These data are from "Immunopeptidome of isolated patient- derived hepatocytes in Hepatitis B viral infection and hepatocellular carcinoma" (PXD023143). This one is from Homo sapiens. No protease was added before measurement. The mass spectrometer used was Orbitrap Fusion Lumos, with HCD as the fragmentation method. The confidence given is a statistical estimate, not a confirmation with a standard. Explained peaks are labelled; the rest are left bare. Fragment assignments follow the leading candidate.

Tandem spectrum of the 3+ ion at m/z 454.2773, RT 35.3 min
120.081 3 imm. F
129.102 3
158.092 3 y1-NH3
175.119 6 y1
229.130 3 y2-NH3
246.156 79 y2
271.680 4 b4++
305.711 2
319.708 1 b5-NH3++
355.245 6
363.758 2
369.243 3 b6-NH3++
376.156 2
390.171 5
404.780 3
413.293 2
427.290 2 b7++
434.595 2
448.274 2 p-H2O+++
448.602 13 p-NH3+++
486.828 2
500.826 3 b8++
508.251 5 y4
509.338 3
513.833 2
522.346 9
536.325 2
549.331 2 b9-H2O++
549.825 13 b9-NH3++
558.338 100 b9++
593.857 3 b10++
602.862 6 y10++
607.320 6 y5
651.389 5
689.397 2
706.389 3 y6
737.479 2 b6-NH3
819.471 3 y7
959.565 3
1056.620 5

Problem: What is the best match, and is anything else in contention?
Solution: RTKRLVVFDAR
How sure: 99%
Other contenders: none

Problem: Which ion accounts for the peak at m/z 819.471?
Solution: Peak at m/z 819.471, assigned y7: the last 7 residues (LVVFDAR), charge 1+.

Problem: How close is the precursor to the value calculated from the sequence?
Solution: The theoretical value, m/z 454.2772, yields a relative error of +0.1 ppm.

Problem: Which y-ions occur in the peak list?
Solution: y1, y2, y4, y5, y6, y7 and y10.

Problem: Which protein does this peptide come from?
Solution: DNA-directed RNA polymerases I, II, and III subunit RPABC4 (POLR2K, P53803), residues 48 to 58.